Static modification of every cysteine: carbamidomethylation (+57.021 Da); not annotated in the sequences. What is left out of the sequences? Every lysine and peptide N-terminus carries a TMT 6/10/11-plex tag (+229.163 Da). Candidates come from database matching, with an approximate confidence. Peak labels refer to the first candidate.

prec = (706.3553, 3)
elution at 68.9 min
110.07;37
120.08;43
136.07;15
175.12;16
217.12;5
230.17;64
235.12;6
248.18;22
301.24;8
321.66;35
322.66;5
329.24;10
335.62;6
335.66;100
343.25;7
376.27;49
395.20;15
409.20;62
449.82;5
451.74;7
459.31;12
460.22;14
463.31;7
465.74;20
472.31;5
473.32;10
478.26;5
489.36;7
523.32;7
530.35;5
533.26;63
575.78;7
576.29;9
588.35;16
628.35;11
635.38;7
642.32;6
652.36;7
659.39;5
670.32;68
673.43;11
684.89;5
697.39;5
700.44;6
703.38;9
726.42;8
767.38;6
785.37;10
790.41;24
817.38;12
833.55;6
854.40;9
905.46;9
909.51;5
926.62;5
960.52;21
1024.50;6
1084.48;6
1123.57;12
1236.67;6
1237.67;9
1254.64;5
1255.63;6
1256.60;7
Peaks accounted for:
376.27 y(1) +K
523.32 y(2) +M[Oxidation]
652.36 y(3) +E
767.38 y(4) +D
854.40 y(5) +S
1024.50 y(7) +GL
533.26 b(3) +GMD
670.32 b(4) +H
335.66 b(4)++
817.38 b(5) +F
409.20 b(5)++
465.74 b(6)++ +L
575.78 b(8)++ +YG
459.31 y(2)-CH4SO
588.35 y(3)-CH4SO
703.38 y(4)-CH4SO
790.41 y(5)-CH4SO
960.52 y(7)-CH4SO
1236.67 y(9)-CH4SO
642.32 y(9)-NH3++
110.07 imm H
120.08 imm F
136.07 imm Y
230.17 cleaved tag
First choice: GMDHFLYGLSDEM[Oxidation]K (prob. 99%)
PTMs: oxidation on M13
Molecular formula: C88[13C]8H147N19[15N]2O28S2
Calculated monoisotopic mass: 2116.0375 Da
Precursor mass error: +3.1 ppm
Bond coverage: 11 of 13
Order not shown by the fragments: G1-D3

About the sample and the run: The study covers Homo sapiens and Mus musculus. Sample details: method: TMT isobaric labelling, high pH reversed-phase fractionation, nanoLC-MS/MS DDA; fraction: fraction 3. The proteins were cleaved with trypsin. Ion dissociation was performed by HCD.